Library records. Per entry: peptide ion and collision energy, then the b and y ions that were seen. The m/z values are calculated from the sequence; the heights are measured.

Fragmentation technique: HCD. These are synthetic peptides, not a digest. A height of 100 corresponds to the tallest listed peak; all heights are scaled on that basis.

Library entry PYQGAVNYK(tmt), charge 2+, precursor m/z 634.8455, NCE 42
261.123(59) "b2"
376.276(100) "y1"
389.182(23) "b3"
446.203(12) "b4"
517.241(6) "b5"
539.339(75) "y2"
653.382(98) "y3"
752.450(41) "y4"
823.488(16) "y5"
880.509(49) "y6"
1008.568(10) "y7"

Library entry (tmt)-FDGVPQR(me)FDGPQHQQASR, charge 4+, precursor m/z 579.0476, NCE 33
175.119(10) "y1"
262.151(8) "y2"
295.156(7) "y5 2+"
333.188(23) "y3"
363.686(49) "y6 2+"
377.239(9) "b1"
461.247(65) "y4"
476.241(4) "y8 2+"
492.266(97) "b2"
504.752(54) "y9 2+"
522.295(6) "b7 2+"
549.287(93) "b3"
555.945(21) "y14 3+"
562.266(4) "y10 2+"
575.628(29) "b13 3+"
589.305(77) "y5"
607.975(22) "y16 3+"
618.315(44) "b14 3+"
635.800(4) "y11 2+"
648.355(100) "b4"
653.343(87) "b9 2+"
661.001(13) "b15 3+"
681.854(45) "b10 2+"
684.680(4) "b16 3+"
713.690(9) "b17 3+"
726.364(23) "y6"
730.380(6) "b11 2+"
794.409(100) "b12 2+"
833.414(16) "y14 2+"
854.423(2) "y7"
862.939(20) "b13 2+"
911.459(6) "y16 2+"

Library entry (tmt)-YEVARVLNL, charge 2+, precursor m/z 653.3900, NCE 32
132.102(6) "y1"
246.145(52) "y2"
359.229(8) "y3"
393.234(64) "b1"
424.745(87) "b5 2+"
474.279(22) "b6 2+"
522.276(80) "b2"
530.821(60) "b7 2+"
587.843(100) "b8 2+"
614.398(9) "y5"
621.345(63) "b3"
685.436(26) "y6"
692.382(29) "b4"
784.504(53) "y7"
913.547(51) "y8"
1060.635(6) "b7"

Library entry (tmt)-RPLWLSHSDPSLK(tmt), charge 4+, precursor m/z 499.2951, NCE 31
337.226(35) "y4 2+"
373.892(8) "b7 3+"
376.276(31) "y1"
386.271(1) "b1"
394.739(1) "y5 2+"
402.903(7) "b8 3+"
441.245(100) "b9 3+"
448.289(3) "b5 2+"
473.596(4) "b10 3+"
489.360(28) "y2"
491.805(17) "b6 2+"
502.607(5) "b11 3+"
560.335(13) "b7 2+"
576.392(29) "y3"
603.851(6) "b8 2+"
661.364(73) "b9 2+"
673.445(49) "y4"
753.407(3) "b11 2+"
788.472(2) "y5"
895.572(1) "b5"
982.604(3) "b6"

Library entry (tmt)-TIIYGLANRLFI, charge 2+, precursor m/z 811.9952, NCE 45
132.102(1) "y1"
279.170(9) "y2"
331.218(100) "b1"
444.302(78) "b2"
548.355(4) "y4"
557.386(52) "b3"
616.372(3) "b9 2+"
662.398(4) "y5"
720.449(17) "b4"
733.436(8) "y6"
777.471(61) "b5"
846.520(3) "y7"
890.555(13) "b6"
903.541(7) "y8"
961.592(7) "b7"
1066.604(13) "y9"
1075.635(5) "b8"
1179.688(9) "y10"
1292.772(3) "y11"

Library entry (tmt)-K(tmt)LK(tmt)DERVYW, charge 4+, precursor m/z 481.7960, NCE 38
205.097(18) "y1"
294.218(8) "b1 2+"
350.760(3) "b2 2+"
353.262(6) "b3 3+"
368.160(9) "y2"
391.604(100) "b4 3+"
434.618(27) "b5 3+"
486.652(6) "b6 3+"
519.675(2) "b7 3+"
574.029(3) "b8 3+"
586.902(8) "b4 2+"
612.832(3) "y7 2+"
623.330(4) "y4"
651.423(3) "b5 2+"
669.374(6) "y8 2+"
752.373(28) "y5"
860.540(2) "b8 2+"
867.400(2) "y6"

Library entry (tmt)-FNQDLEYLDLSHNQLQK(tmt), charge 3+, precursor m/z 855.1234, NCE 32
376.276(48) "y1"
377.239(7) "b1"
430.264(2) "y5 2+"
491.282(6) "b2"
498.793(72) "y6 2+"
504.334(61) "y2"
542.309(33) "y7 2+"
598.851(42) "y8 2+"
617.418(56) "y3"
619.340(7) "b3"
656.365(14) "y9 2+"
712.907(8) "y10 2+"
734.367(42) "b4"
745.477(52) "y4"
794.438(16) "y11 2+"
847.451(22) "b5"
852.925(13) "b12 2+"
858.960(4) "y12 2+"
859.520(100) "y5"
909.947(41) "b13 2+"
915.502(15) "y13 2+"
973.015(3) "y14 2+"
973.976(47) "b14 2+"
976.494(79) "b6"
996.579(33) "y6"
1030.518(27) "b15 2+"
1037.044(3) "y15 2+"
1083.611(32) "y7"
1094.066(5) "y16 2+"
1094.547(23) "b16 2+"
1139.557(35) "b7"
1252.641(17) "b8"
1311.722(12) "y9"
1367.668(66) "b9"
1424.806(4) "y10"
1480.752(24) "b10"
1567.784(28) "b11"

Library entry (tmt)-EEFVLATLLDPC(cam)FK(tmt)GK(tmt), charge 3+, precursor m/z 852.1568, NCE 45
359.213(31) "b1"
376.276(19) "y1"
395.781(1) "y3 2+"
433.297(24) "y2"
469.315(2) "y4 2+"
488.255(77) "b2"
549.331(6) "y5 2+"
597.857(34) "y6 2+"
635.324(90) "b3"
734.392(100) "b4"
790.555(7) "y3"
847.476(45) "b5"
918.513(27) "b6"
937.624(7) "y4"
1019.561(12) "b7"
1097.654(4) "y5"
1132.645(2) "b8"
1194.707(22) "y6"
1309.734(3) "y7"
1360.756(3) "b10"